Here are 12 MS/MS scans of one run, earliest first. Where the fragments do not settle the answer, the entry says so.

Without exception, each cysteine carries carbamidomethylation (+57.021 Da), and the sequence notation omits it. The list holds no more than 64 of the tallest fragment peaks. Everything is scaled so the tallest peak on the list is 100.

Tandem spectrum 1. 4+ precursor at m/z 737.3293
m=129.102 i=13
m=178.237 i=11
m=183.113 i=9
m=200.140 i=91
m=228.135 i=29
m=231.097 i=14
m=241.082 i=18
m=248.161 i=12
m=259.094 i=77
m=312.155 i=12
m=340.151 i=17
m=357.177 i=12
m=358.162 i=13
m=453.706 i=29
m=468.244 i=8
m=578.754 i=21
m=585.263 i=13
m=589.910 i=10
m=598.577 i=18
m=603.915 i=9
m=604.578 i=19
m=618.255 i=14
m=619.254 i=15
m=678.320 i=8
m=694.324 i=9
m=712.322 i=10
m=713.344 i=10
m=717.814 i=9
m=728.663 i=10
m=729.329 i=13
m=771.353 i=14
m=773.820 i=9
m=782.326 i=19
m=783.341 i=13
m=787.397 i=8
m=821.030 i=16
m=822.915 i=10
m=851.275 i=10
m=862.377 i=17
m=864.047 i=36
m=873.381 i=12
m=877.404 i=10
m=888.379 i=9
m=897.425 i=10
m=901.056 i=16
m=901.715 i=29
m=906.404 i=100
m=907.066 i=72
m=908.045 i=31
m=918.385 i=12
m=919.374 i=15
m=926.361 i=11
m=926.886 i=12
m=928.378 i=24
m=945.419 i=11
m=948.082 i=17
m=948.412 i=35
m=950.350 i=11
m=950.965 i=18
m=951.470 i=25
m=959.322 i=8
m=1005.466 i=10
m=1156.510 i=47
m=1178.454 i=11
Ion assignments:
713.34  y6
873.38  y7
1156.51  y9
578.75  y9++
678.32  y11++
771.35  y13++
877.40  y15++
585.26  y15+++
728.66  y18+++
821.03  y20+++
864.05  y21+++
907.07  y22+++
228.14  b2
357.18  b3
129.10  y1-H2O
340.15  b3-NH3
200.14  a2
ID: NLEENYCRNPN[Deamidated]GEKAPWCYTTNSK (prob. 0.75)

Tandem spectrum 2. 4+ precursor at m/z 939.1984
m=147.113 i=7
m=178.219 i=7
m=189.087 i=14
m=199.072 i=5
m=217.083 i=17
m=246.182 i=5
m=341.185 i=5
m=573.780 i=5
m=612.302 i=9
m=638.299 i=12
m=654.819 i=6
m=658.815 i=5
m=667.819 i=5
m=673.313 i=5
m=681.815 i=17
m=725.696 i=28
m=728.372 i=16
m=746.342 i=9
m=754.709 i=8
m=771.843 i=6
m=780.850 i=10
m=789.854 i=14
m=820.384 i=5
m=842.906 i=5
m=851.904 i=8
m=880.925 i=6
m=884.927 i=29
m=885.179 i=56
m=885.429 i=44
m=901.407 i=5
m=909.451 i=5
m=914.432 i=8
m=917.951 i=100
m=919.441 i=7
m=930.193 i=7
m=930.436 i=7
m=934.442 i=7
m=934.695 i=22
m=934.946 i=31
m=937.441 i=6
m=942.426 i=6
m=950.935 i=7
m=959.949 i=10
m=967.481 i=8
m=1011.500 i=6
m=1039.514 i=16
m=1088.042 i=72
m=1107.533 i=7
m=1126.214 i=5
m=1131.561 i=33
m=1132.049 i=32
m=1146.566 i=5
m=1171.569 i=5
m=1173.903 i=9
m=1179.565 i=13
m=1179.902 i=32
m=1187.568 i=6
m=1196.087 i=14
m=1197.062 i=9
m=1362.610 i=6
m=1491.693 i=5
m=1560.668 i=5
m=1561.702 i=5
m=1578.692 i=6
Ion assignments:
147.11  y1
728.37  y7
914.43  y9
1171.57  y12
654.82  y13++
917.95  y18++
612.30  y18+++
967.48  y19++
1039.51  y21++
1088.04  y22++
725.70  y22+++
1131.56  y23++
754.71  y23+++
1196.09  y24++
909.45  y18-NH3++
1187.57  y24-NH3++
934.70  precursor-H2O++++
934.95  precursor-NH3++++
189.09  internal SE-CO
199.07  internal SE-H2O
217.08  internal SE
341.19  internal PGSV
ID: SPCVKSEGSSCALESPGSVPVGICHGSLGEPQGNQGK (prob. 0.90)
Chemical formula: C153H249N47O57S3; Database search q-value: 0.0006; Order taken from the database: S1-L13, G17-S18, P20-C24, G26-L28, G29-E30, P31-G36

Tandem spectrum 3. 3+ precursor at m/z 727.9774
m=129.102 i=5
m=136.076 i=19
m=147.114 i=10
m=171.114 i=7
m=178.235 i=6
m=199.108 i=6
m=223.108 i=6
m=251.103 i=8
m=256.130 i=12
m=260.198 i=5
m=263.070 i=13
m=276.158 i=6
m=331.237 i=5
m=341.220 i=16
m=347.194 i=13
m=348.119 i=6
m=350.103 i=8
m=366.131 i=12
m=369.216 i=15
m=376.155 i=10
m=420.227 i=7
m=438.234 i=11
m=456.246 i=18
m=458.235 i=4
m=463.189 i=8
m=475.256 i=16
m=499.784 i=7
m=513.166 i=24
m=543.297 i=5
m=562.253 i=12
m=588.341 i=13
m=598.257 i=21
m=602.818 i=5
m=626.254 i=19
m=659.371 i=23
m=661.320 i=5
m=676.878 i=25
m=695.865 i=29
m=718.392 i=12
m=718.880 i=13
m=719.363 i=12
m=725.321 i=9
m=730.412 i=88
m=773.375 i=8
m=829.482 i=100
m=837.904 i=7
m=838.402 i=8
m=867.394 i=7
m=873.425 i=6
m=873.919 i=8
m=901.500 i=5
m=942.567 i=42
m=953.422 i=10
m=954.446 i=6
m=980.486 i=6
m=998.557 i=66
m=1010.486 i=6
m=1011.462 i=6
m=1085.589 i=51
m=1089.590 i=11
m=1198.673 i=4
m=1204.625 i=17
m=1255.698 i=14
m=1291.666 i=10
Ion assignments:
773.38  y12++
837.90  y13++
873.43  y14++
953.42  y15++
838.40  y13++ iso1
873.92  y14++ iso1
ID: CDCAEGWEGRFCLHEVR as its M+1 isotope (prob. 0.75)

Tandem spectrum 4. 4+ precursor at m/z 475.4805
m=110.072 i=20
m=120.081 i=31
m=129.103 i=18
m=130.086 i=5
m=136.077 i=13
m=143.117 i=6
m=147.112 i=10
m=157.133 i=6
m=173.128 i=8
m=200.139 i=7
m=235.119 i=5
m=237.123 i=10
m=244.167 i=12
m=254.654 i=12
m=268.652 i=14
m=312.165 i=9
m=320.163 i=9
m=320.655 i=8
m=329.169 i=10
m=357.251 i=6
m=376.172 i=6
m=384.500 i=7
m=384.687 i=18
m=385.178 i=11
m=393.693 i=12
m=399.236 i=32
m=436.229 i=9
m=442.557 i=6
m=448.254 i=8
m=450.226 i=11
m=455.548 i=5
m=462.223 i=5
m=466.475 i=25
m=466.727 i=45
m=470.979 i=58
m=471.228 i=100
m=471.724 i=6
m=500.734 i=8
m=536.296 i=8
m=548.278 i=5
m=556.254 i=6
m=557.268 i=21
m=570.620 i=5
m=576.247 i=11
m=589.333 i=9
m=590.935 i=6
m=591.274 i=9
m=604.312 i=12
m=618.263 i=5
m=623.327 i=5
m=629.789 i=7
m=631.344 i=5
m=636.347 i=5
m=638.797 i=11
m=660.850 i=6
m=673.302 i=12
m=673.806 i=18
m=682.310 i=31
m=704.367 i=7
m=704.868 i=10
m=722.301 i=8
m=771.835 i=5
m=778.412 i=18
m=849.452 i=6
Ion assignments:
147.11  y1
244.17  y2
357.25  y3
393.69  y6++
500.73  y8++
638.80  y10++
682.31  y11++
399.24  b3
536.30  b4
268.65  b4++
623.33  b5
312.17  b5++
450.23  b7++
557.27  b9++
722.30  b11++
771.84  b12++
129.10  y1-H2O
130.09  y1-NH3
384.69  y6-H2O++
385.18  y6-NH3++
556.25  y9-H2O++
629.79  y10-H2O++
673.30  y11-H2O++
673.81  y11-NH3++
470.98  precursor-H2O++++
471.23  precursor-NH3++++
110.07  H immonium
120.08  F immonium
136.08  Y immonium
ID: RIEHSFEVDEYVLPK with a calcium ion in place of two protons (+37.947 Da); the site is not settled (prob. 0.90)

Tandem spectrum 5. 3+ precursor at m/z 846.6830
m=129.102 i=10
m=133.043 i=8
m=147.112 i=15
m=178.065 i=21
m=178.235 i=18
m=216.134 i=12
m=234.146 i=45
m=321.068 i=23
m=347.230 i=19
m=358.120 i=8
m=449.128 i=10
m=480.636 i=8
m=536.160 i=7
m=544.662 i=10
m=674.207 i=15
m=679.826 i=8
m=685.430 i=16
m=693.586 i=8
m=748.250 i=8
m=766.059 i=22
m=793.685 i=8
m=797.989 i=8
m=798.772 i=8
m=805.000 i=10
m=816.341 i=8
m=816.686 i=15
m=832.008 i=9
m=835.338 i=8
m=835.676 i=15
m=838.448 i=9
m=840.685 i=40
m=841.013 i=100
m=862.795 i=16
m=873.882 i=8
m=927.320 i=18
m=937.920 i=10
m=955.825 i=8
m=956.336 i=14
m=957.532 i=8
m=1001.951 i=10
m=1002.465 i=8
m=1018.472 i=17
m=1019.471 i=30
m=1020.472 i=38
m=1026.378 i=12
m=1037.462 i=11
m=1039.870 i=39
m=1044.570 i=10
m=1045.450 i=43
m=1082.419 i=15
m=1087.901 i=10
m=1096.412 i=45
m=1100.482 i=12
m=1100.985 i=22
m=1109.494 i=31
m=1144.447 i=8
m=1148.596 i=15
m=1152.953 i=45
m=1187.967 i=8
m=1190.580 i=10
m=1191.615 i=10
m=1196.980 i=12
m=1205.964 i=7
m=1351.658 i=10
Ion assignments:
147.11  y1
234.15  y2
347.23  y3
685.43  y7
1044.57  y10
1191.62  y11
1351.66  y12
937.92  y16++
1001.95  y17++
1045.45  y18++
1109.49  y19++
321.07  b2
449.13  b3
536.16  b4
129.10  y1-H2O
216.13  y2-H2O
1100.48  y19-H2O++
1100.99  y19-NH3++
133.04  a1
840.69  precursor-H2O+++
841.01  precursor-NH3+++
ID: CCQSQEQEVCFTEEGPALISK with a calcium ion in place of two protons (+37.947 Da) (unlocalised) (prob. 0.90)

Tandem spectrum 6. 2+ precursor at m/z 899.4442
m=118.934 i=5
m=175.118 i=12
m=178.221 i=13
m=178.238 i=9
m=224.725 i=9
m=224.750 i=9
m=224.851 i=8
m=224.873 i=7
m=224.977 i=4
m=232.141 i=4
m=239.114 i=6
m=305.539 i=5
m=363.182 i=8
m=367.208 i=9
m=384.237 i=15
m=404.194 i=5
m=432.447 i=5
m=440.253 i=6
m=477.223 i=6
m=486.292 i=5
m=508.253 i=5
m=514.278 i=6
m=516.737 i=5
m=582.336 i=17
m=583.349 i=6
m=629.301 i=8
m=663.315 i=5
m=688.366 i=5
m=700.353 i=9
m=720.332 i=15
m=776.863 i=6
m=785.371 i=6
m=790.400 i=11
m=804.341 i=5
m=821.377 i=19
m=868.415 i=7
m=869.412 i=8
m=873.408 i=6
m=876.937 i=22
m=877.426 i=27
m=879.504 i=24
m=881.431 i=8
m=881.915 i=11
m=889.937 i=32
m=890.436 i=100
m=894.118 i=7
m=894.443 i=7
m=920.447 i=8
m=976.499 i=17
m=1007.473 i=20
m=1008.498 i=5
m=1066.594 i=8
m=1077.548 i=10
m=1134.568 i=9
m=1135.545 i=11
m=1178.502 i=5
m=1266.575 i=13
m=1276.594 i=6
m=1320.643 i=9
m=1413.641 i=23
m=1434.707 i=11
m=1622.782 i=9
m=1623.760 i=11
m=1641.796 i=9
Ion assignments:
175.12  y1
232.14  y2
363.18  y3
477.22  y4
663.32  y5
720.33  y6
821.38  y7
920.45  y8
1007.47  y9
1135.55  y10
1266.58  y11
1413.64  y12
785.37  y13++
384.24  b3
790.40  b6
877.43  b7
976.50  b8
1077.55  b9
1134.57  b10
1320.64  b11
1434.71  b12
1622.78  b14
804.34  y7-NH3
776.86  y13-NH3++
367.21  b3-NH3
514.28  b4-NH3
889.94  precursor-H2O++
890.44  precursor-NH3++
ID: INRFMQSVTGWNMGR as its M+1 isotope (prob. 0.99)
Chemical formula: C77H121N25O21S2; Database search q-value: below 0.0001; Order taken from the database: I1-N2

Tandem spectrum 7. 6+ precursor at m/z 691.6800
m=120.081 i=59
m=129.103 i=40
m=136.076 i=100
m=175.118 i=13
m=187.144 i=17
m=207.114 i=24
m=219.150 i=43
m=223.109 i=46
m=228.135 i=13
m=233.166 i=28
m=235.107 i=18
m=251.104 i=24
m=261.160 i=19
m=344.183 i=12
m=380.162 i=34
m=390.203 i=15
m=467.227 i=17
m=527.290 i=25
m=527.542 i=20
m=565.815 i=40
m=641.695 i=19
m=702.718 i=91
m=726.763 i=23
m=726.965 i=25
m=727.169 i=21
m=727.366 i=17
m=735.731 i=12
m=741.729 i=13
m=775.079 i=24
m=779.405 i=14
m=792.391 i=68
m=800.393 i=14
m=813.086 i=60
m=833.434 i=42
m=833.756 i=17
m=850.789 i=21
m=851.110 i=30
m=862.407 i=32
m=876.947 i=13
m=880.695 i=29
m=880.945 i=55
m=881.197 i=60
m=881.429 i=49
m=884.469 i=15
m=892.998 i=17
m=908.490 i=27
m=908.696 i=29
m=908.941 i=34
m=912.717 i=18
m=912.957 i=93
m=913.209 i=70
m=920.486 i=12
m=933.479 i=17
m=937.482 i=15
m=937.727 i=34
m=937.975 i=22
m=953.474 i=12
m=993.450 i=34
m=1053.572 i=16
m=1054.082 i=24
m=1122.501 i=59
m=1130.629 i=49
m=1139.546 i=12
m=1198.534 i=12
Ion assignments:
175.12  y1
467.23  y3
792.39  y6
920.49  y7
1130.63  y9
565.82  y9++
893.00  y15++
1053.57  y18++
702.72  y18+++
813.09  y21+++
850.79  y22+++
884.47  y23+++
933.48  y24+++
251.10  b2
380.16  b3-H2O
223.11  a2
120.08  F immonium
136.08  Y immonium
1054.08  y18++ iso1
ID: YSFVQGEYRDTFTIDTDPSHNEGIIKPIKPLDYER as its M+1 isotope (prob. 0.90)
Chemical formula: C187H279N47O60; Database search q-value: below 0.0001; Order taken from the database: Y1-S2, F3-T11, D15-D17, P18-H20, N21-K26, P27-I28, P30-D32, Y33-E34

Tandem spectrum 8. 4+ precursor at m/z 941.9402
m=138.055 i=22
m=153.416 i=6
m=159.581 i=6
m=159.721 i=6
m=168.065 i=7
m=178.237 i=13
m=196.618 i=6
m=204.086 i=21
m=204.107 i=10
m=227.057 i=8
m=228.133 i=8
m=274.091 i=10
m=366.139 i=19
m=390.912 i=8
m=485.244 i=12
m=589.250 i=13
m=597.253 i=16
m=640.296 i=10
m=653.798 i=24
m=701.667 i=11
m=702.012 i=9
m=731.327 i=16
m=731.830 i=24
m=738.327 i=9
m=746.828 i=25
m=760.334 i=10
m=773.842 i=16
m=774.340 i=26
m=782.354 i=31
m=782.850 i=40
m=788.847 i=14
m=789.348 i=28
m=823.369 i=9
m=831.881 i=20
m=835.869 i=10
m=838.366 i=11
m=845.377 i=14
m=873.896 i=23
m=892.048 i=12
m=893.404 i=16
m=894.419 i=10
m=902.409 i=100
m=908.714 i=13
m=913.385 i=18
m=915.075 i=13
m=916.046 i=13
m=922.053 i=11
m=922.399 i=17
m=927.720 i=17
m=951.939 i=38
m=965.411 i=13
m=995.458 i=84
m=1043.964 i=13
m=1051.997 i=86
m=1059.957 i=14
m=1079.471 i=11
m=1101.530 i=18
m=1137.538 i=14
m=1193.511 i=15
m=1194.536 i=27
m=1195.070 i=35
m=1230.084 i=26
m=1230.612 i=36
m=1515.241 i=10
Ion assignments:
485.24  y3
922.40  y8
731.33  y13++
788.85  y14++
845.38  y15++
873.90  y16++
902.41  y17++
951.94  y18++
995.46  y19++
1052.00  y20++
701.67  y20+++
1101.53  y21++
1230.08  y24++
965.41  b8
1079.47  b9
1193.51  b10
597.25  b10++
653.80  b11++
746.83  b13++
782.35  b14++
831.88  b15++
893.40  y17-H2O++
738.33  b13-NH3++
773.84  b14-NH3++
823.37  b15-NH3++
228.13  internal NL
731.83  y13++ iso1
774.34  b14-NH3++ iso1
782.85  b14++ iso1
ID: GMVRDENYNNLADAVISVGGIN[Deamidated]HDVTSGAHGDYFR (prob. 0.85)
Chemical formula: C160H242N48O56S; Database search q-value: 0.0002; Order taken from the database: G1-Y8, A12-D13, H23-S27, G28-D32, Y33-R35

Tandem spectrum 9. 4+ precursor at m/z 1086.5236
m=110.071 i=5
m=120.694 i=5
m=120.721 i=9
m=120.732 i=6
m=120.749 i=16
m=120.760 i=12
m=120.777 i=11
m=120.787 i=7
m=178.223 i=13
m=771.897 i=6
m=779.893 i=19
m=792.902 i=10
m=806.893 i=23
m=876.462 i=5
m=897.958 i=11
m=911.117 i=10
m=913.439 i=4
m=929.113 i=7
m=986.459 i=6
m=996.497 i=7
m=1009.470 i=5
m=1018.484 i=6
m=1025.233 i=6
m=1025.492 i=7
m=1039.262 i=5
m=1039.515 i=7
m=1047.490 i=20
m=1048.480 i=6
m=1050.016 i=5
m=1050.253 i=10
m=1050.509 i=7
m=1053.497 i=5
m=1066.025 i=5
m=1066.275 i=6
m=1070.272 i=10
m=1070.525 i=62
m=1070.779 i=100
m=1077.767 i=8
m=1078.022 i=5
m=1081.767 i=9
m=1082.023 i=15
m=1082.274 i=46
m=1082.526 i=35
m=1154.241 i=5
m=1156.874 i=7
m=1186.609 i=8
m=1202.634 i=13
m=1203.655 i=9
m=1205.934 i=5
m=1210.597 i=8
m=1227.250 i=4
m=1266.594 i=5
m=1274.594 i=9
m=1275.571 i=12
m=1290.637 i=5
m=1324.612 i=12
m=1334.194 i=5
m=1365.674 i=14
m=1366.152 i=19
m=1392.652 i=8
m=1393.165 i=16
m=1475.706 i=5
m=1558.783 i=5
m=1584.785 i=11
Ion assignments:
876.46  y8
1202.63  y11
1558.78  y15
779.89  y15++
897.96  y17++
1365.67  y25++
1210.60  y33+++
1039.26  y38++++
996.50  b10
1053.50  b11
1475.71  b14
806.89  b15++
986.46  b18++
1274.59  b23++
1392.65  b25++
1047.49  b29+++
1039.52  y20-H2O++
1070.27  precursor-CH4SO++++
1081.77  precursor-H2O++++
1082.02  precursor-NH3++++
110.07  H immonium
1070.53  precursor-CH4SO++++ iso1
1070.78  precursor-CH4SO++++ iso2
1082.27  precursor-NH3++++ iso1
1082.53  precursor-NH3++++ iso2
1393.17  b25++ iso1
ID: GMSAQTHGLLGQFFHPFDFQVSDVHPGSDPTKPDATM[Oxidation]VVK as its M+1 isotope (prob. 0.50); else GMSAQTHGLLGQFFHPFDFQ[Deamidated]VSDVHPGSDPTKPDATM[Oxidation]VVK (prob. 0.35)

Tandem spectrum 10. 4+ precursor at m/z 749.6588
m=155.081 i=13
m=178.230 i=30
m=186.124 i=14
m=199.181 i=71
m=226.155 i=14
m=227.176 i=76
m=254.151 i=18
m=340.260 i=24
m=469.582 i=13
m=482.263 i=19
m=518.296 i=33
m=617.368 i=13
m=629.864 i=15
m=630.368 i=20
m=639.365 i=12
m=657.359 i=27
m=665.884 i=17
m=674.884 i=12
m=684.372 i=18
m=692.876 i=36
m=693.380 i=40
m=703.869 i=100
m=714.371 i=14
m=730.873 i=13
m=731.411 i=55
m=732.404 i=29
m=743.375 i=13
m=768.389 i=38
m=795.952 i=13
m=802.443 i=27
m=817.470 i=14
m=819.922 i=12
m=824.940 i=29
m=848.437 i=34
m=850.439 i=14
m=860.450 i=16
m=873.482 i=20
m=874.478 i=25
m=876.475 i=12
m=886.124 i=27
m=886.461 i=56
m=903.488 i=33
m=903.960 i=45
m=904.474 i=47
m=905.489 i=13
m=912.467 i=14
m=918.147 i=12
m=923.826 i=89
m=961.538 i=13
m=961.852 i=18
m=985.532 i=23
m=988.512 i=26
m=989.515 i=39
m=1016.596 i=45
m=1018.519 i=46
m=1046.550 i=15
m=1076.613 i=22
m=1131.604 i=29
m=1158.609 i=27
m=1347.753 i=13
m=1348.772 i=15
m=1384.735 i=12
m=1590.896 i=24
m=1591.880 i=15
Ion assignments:
518.30  y4
617.37  y5
731.41  y6
802.44  y7
903.49  y8
1018.52  y9
1131.60  y10
1384.74  y13
692.88  y13++
768.39  y14++
824.94  y15++
860.45  y16++
903.96  y17++
743.38  y21+++
848.44  y24+++
886.12  y25+++
923.83  y26+++
227.18  b2
340.26  b3
1076.61  b10
1347.75  b13
186.12  y3-H2O++
714.37  y6-NH3
886.46  y8-NH3
684.37  y13-NH3++
629.86  b12-H2O++
665.88  b13-NH3++
874.48  b17-H2O++
199.18  a2
155.08  internal PG
254.15  internal PGV
482.26  internal PGVLD
630.37  b12-H2O++ iso1
693.38  y13++ iso1
ID: LLLLDLSHNGLSALEPGVLDTANVETLR + a sodium ion in place of a proton (+21.982 Da) (site open) (prob. 0.90)

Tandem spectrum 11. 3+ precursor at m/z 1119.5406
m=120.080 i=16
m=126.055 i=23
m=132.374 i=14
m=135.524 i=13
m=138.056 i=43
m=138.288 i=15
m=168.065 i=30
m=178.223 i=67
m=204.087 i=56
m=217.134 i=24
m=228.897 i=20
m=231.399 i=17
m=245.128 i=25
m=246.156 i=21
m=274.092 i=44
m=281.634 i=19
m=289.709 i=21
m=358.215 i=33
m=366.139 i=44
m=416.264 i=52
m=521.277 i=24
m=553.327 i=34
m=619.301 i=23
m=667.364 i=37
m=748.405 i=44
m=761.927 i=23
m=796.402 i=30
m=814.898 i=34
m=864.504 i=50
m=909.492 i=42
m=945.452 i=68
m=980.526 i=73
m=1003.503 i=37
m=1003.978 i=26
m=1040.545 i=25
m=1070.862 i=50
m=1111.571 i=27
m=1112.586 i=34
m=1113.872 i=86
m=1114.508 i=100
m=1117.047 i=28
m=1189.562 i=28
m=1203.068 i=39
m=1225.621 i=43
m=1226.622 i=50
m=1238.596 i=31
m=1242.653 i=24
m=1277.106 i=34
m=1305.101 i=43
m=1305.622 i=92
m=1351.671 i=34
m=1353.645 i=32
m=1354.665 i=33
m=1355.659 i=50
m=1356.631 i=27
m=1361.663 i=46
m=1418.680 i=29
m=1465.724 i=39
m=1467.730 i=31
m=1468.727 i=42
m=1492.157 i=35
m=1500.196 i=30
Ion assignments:
246.16  y2
416.26  y4
553.33  y5
667.36  y6
796.40  y7
909.49  y8
980.53  y9
1111.57  y10
1225.62  y11
1354.67  y12
1467.73  y13
1117.05  y19++
1203.07  y21++
1305.10  y23++
1361.66  y24++
1418.68  y25++
1500.20  y26++
245.13  b2
358.22  b3
521.28  b4
748.41  b6
1238.60  b11
1351.67  b12
1465.72  b13
217.13  a2
1113.87  precursor-NH3+++
120.08  F immonium
1226.62  y11 iso1
1355.66  y12 iso1
1468.73  y13 iso1
ID: FPLYNLGFGN[Deamidated]NLNYNFLENMALENHGLAR (prob. 0.50); else FPLYNLGFGNNLN[Deamidated]YNFLENMALENHGLAR (prob. 0.15); else FPLYNLGFGNNLNYN[Deamidated]FLENMALENHGLAR (prob. 0.10); else FPLYNLGFGNN[Deamidated]LNYNFLENMALENHGLAR (prob. 0.05)

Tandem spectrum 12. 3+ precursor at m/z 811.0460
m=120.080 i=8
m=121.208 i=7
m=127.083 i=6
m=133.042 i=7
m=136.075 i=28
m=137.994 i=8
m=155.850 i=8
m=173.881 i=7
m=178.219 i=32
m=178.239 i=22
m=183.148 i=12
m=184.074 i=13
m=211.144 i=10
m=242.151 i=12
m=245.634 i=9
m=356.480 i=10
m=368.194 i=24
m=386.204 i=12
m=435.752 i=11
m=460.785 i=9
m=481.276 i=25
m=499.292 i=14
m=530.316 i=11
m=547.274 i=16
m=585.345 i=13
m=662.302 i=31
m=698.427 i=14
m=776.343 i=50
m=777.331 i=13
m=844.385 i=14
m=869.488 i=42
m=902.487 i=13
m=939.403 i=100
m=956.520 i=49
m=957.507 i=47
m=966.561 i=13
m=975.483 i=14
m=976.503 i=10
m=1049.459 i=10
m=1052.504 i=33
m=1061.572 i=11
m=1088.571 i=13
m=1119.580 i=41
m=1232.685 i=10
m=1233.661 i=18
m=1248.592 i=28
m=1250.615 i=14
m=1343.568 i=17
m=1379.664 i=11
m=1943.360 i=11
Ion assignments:
547.27  y5
662.30  y6
776.34  y7
939.40  y8
1052.50  y9
1343.57  y11
975.48  b9
1088.57  b10
1248.59  b11
844.39  b8-H2O
133.04  C(cam) immonium
136.08  Y immonium
ID: SGTTWLSEIICMIYNN[Deamidated]GDVEK (prob. 0.90)
Chemical formula: C105H163N25O37S2; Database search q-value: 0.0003; Order taken from the database: S1-I9, G17-K21

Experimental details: Protease used: trypsin. The instrument in this experiment was Orbitrap Fusion Lumos; ions were fragmented by HCD.